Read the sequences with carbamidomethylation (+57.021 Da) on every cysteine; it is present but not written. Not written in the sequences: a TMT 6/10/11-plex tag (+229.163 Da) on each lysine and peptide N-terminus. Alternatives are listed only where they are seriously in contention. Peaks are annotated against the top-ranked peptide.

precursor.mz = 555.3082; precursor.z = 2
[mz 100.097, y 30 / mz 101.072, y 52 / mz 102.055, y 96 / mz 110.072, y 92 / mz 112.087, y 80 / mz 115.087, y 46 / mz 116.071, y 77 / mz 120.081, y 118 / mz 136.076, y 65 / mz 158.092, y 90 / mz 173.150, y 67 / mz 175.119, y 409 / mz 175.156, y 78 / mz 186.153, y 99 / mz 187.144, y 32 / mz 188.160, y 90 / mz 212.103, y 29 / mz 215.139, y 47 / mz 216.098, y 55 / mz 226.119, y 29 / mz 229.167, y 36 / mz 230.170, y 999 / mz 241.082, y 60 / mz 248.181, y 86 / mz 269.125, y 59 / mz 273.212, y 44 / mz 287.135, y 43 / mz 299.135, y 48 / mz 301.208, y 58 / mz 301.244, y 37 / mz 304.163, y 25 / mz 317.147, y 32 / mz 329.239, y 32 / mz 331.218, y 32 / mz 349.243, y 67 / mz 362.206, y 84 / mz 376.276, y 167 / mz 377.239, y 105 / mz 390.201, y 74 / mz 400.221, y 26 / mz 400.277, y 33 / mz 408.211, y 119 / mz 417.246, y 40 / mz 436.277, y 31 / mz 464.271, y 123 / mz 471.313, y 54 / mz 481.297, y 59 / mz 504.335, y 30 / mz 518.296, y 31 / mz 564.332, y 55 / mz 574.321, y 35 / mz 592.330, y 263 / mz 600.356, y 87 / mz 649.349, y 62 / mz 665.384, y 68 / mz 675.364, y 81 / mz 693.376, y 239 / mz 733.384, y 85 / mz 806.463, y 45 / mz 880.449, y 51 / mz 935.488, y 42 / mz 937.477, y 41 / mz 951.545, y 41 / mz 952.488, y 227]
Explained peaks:
imm. Q	101.072
imm. E	102.055
imm. R-NH3	112.087
imm. F	120.081
y1-NH3	158.092
y1	175.119
cleaved tag	230.170
y2-NH3	287.135
int SQT-H2O	299.135
y2	304.163
int SQT	317.147
a1	349.243
b1	377.239
y3-NH3	400.221
y3	417.246
a2	436.277
b2	464.271
y4	518.296
a3	564.332
b3-H2O	574.321
b3	592.330
a4	665.384
b4-H2O	675.364
b4	693.376
y6	733.384
b5	806.463
Leading candidate: FSQTLER (99%)
Chemical formula: C46[13C]4H81N12[15N]O15 | Error: -5.5 ppm | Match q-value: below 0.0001 | Organism: Danio rerio | Precursor neutral mass: 1108.602 Da | Order not fixed by the main ion series: none

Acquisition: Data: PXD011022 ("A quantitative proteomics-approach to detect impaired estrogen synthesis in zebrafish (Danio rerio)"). The sample derives from Danio rerio. Sample conditions: material: testis; time: 21 days exposure. Enzymatic digestion was performed using trypsin. Tandem mass spectra were obtained on Q Exactive.